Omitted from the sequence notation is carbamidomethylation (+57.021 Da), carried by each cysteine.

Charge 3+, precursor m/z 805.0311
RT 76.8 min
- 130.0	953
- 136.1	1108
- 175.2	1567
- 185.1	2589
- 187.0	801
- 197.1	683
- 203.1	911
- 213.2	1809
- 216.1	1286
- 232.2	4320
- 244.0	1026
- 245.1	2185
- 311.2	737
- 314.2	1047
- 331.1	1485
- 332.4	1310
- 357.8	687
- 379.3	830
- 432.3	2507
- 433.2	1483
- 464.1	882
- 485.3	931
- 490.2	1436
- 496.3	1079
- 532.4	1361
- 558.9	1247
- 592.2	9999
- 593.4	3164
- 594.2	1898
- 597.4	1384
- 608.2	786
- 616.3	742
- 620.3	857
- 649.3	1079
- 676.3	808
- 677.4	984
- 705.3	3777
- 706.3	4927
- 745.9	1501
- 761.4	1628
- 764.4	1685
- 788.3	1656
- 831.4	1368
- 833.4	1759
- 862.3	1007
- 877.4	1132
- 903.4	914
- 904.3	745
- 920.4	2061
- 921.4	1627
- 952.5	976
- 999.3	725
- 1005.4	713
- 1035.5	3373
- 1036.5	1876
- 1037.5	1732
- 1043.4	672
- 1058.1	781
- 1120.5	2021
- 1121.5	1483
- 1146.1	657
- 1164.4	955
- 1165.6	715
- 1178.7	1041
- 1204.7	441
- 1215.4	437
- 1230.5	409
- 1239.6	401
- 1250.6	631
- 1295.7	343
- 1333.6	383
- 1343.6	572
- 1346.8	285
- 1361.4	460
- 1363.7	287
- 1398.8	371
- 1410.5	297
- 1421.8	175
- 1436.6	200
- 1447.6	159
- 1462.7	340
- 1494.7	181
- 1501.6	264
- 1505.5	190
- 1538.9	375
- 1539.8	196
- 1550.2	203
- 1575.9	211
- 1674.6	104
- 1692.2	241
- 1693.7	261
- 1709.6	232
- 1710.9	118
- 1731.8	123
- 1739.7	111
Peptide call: VLGENYSLEDEEDSQICTVGR, 99%
Calculated monoisotopic mass: 2412.0751 Da; Precursor error: -1.5 ppm; Cleavages seen: 14 of 20; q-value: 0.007; Protein match: 116 kDa U5 small nuclear ribonucleoprotein component isoform X1 (eftud2, A0AC58IHT3); Neutral mass: 2412.071 Da; Order not fixed by the main ion series: V1-L2, G3-Y6, S7-E9
Labelled peaks:
imm Y 136.1
y_1 175.2
a_2 185.1
b_2 213.2
y_2 232.2
y_3-NH3 314.2
y_3 331.1
y_4 432.3
a_5 485.3
b_5-NH3 496.3
y_5 592.2
y_5 isotope 593.4
b_11-H2O 2+ 616.3
b_6 676.3
y_6 705.3
y_7 833.4
y_8-NH3 903.4
y_8 920.4
b_9 1005.4
y_9 1035.5
y_9 isotope 1036.5
b_10 1120.5
b_10 isotope 1121.5
y_10 1164.4
y_10 isotope 1165.6

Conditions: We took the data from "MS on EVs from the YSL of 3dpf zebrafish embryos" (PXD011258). The sample material stems from Danio rerio. Sample conditions: material: extracellular vesicles. Proteolysis was carried out with trypsin. These are HCD spectra acquired on LTQ Orbitrap. Fragment masses are of low resolution, good to about 0.5 m/z.